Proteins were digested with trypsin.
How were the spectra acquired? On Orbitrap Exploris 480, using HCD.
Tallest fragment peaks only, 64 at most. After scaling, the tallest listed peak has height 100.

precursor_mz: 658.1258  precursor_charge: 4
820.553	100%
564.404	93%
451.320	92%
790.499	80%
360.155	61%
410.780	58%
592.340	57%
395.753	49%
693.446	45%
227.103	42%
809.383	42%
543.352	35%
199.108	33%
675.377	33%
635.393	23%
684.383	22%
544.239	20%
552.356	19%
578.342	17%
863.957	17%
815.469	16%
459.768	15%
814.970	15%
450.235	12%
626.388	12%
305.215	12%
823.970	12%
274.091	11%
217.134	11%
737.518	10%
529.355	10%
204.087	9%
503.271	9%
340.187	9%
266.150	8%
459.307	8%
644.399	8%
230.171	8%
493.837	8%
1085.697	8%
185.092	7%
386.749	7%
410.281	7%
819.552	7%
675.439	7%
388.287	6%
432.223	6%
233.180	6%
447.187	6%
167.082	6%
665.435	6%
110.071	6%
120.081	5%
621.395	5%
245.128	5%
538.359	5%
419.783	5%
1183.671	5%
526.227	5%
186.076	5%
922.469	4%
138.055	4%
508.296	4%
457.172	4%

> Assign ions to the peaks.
[(120.081, "F immonium"), (167.082, "internal PS-H2O"), (185.092, "internal PS"), (199.108, "internal PE-CO"), (217.134, "internal PF-CO"), (227.103, "internal PE"), (245.128, "internal PF"), (266.150, "internal PPA"), (305.215, "whole tag"), (340.187, "internal LPE"), (360.155, "internal PFD"), (386.749, "y4-H2O++"), (395.753, "y4++"), (410.780, "b2-H3PO4++"), (447.187, "internal SPFD"), (450.235, "internal PPAPS"), (451.320, "y1+"), (459.307, "b3-H3PO4++"), (459.768, "b2++"), (508.296, "b3++"), (543.352, "b5-H3PO4++"), (544.239, "internal PSPFD"), (564.404, "y2+"), (592.340, "b5++"), (635.393, "b7-H3PO4++"), (675.439, "y3-H2O+"), (684.383, "b7++"), (693.446, "y3+"), (737.518, "b1+"), (790.499, "y4+"), (814.970, "b10-H3PO4++"), (815.469, "b10-H3PO4++ isotope"), (820.553, "b2-H3PO4+"), (863.957, "b10++"), (1085.697, "b5-H3PO4+"), (1183.671, "b5+")]

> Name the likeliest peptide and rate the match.
[+304.2071]-K[+304.2071]T[+79.9663]PPAPSPFDLPELK[+304.2071]
Confidence: 99%

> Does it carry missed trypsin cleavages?
Missed after K1; count 1.

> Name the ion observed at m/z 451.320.
m/z: 451.320 | Ion: y1+ | Description: the last residue (K), charge 1+

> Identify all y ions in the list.
y1, y2, y3 and y4.

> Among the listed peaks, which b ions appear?
b1, b2, b3, b5, b7 and b10.